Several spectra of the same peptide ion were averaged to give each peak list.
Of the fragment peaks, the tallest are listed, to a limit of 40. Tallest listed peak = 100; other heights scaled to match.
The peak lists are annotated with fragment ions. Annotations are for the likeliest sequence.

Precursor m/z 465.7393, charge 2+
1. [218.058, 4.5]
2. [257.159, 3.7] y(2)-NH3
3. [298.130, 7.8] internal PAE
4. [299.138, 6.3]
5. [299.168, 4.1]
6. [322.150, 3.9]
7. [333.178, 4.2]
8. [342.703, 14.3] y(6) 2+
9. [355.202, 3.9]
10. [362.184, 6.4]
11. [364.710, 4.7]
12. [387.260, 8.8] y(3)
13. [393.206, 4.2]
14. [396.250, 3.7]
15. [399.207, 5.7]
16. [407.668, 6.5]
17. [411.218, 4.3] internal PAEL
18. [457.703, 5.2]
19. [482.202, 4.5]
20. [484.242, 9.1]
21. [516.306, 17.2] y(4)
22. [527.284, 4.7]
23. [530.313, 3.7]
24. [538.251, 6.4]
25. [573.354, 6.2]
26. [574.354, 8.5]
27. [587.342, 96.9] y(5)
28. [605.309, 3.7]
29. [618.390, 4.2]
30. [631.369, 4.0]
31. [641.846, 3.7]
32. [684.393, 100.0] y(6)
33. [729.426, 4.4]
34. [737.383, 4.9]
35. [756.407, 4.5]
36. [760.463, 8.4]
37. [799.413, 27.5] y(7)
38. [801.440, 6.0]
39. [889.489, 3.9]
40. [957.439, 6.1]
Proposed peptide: MDPAELVR - 99%
Calculated mass: 929.4641 Da; Intensity explained: 64%

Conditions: Sample origin: Zea mays. The experiment used CID for fragmentation.